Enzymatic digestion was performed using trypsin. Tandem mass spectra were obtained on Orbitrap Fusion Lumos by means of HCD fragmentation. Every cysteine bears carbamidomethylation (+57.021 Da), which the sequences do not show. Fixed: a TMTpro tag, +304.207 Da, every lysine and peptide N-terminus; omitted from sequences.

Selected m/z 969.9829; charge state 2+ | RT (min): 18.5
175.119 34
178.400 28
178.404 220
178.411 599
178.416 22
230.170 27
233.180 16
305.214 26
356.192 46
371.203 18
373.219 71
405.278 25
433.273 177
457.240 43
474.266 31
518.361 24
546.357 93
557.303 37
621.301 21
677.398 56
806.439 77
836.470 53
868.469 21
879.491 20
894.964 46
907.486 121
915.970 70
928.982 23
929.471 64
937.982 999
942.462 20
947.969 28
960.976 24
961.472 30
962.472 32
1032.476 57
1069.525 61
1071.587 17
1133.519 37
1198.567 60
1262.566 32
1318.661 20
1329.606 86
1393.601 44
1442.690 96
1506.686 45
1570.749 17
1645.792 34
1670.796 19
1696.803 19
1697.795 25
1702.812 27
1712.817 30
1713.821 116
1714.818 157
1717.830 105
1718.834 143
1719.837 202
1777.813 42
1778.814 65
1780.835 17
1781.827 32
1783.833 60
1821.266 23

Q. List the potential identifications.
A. QLMETPANEM(ox)TPTR (confident)

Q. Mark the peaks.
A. 937.982 -> prec-CH4SO^2, 433.273 -> b1, 907.486 -> b5, 1442.690 -> y13-CH4SO, 546.357 -> b2, 1329.606 -> y12-CH4SO, 806.439 -> b4, 373.219 -> y3, 1069.525 -> y10-CH4SO, 1198.567 -> y11-CH4SO, 1032.476 -> y9, 677.398 -> b3, 356.192 -> y3-NH3, 1506.686 -> y13, 1393.601 -> y12, 457.240 -> y4-NH3, 557.303 -> y5-CH4SO, 1133.519 -> y10, 175.119 -> y1, 1645.792 -> b12-H2O, 1262.566 -> y11, 474.266 -> y4, 961.472 -> prec-NH3^2, 305.214 -> tag ion, 405.278 -> a1, 518.361 -> a2, 960.976 -> prec-H2O^2, 621.301 -> y5, 1318.661 -> b9, 879.491 -> a5

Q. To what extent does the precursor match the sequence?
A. +0.1 ppm, based on a calculated m/z of 969.9828.

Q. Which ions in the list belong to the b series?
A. b1, b2, b3, b4, b5 and b9.